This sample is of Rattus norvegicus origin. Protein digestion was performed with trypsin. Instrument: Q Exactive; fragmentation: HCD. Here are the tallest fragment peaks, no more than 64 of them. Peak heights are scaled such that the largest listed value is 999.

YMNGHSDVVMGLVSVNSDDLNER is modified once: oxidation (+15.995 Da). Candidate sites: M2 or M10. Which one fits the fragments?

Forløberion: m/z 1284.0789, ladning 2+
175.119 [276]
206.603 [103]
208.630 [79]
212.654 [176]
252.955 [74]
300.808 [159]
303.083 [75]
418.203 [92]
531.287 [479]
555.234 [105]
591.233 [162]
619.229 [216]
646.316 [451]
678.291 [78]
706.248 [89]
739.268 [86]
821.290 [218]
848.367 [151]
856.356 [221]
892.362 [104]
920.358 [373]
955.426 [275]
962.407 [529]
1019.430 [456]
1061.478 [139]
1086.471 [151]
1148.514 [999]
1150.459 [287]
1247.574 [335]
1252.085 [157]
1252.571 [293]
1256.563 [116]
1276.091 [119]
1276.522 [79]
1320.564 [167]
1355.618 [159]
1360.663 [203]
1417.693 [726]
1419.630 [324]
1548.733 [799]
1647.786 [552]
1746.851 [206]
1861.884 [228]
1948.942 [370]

The site turns out to be M2: YM[Oxidation]NGHSDVVMGLVSVNSDDLNER. Checked against b9 at 1019.430, y14 at 1548.733 and y15 at 1647.786: M2 fits, no fit for M10.

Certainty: 0.99
Annotation:
1148.514: y10
1548.733: y14
1417.693: y13
1647.786: y15
962.407: y8
531.287: y4
1019.430: b9
646.316: y5
920.358: b8
1948.942: y18
1247.574: y11
1419.630: b13
1150.459: b10
175.119: y1
955.426: b9-CH4SO
1861.884: y17
856.356: b8-CH4SO
821.290: b7
619.229: b5
1746.851: y16
1360.663: y12
1320.564: b12
591.233: a5
848.367: y7
1061.478: y9
1256.563: b12-CH4SO
892.362: a8
418.203: y3
706.248: b6